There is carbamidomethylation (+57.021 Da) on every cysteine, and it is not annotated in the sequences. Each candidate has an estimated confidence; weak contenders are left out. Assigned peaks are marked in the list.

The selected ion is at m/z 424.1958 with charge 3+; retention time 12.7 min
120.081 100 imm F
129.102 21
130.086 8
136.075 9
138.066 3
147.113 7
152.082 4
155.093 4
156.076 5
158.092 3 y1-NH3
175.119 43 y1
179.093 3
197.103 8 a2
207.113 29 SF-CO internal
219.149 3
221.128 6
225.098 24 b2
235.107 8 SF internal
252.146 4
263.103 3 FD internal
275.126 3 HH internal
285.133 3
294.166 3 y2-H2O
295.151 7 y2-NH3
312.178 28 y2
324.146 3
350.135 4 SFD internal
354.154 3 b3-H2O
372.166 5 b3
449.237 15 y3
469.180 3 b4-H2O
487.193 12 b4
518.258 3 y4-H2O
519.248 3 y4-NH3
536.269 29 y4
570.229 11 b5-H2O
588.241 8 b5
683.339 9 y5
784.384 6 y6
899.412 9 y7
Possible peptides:
* HSFDTFSHHR 99%
PTMs: none; Theoretical neutral mass: 1269.5639 Da; Precursor error: +1.3 ppm; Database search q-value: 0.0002

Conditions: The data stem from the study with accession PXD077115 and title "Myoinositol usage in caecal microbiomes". Species sampled: Gallus gallus. The study asks how gut bacteria of laying hens use myo-inositol, using anaerobic enrichment cultures from ileal and caecal digesta of three hens grown in minimal medium without myo-inositol, with unlabelled myo-inositol or with 13C-labelled myo-inositol. Cultures were sampled over a 36 h time course for metaproteomics with protein stable-isotope probing and 13C-NMR metabolomics. Conditions of this sample: material: enrichment culture cell pellet from caecal digesta; treatment: 13C-labelled myo-inositol, 1 mM; dose: 1 mM; time: 8 hour incubation; medium: anaerobic minimal medium, 39 °C. The enzyme used for digestion was trypsin. The peptide ions were fragmented by HCD; the mass spectrometer was Q Exactive HF.